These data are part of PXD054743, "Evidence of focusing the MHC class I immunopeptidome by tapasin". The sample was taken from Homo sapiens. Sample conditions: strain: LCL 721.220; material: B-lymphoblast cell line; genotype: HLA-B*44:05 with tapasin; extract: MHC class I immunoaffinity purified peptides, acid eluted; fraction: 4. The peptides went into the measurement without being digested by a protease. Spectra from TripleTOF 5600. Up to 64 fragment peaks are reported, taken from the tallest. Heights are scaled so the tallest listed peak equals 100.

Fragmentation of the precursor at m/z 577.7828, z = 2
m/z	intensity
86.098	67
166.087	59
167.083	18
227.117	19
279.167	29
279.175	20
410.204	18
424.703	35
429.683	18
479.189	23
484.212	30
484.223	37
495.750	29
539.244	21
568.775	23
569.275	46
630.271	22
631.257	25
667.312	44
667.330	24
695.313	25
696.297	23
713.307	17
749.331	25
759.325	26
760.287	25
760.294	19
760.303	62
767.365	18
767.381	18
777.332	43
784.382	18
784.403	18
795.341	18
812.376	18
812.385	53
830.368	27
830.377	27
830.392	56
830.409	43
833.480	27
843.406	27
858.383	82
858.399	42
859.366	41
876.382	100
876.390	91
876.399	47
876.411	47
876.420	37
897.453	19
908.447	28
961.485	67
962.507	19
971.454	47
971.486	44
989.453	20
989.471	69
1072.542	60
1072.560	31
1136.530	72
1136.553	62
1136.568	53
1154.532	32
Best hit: QESRM[+15.9949]EVLF (0.99)
Mods: oxidation on M5
Molecular formula: C49H79N13O17S
Theoretical neutral mass: 1153.5438 Da
Precursor mass error: +6.3 ppm
Matched intensity: 34%
Bond coverage: 4 of 8
Source protein: Zinc finger SWIM domain-containing protein 8 (ZSWIM8, A7E2V4)
Protein positions: 766-774
Organism: Homo sapiens
Neutral mass: 1153.551 Da
Marked peaks: y1 (166.087); y2 (279.167); y7 (897.453); b6 (777.332); b7 (876.390); b8 (989.471); b4-NH3 (484.212); b5-H2O (630.271); b5-NH3 (631.257); b6-NH3 (760.294); b7-H2O (858.383); b7-NH3 (859.366); b8-H2O (971.454); a6 (749.331); a8 (961.485); precursor-H2O++ (568.775); precursor-NH3++ (569.275); imm(L/I) (86.098)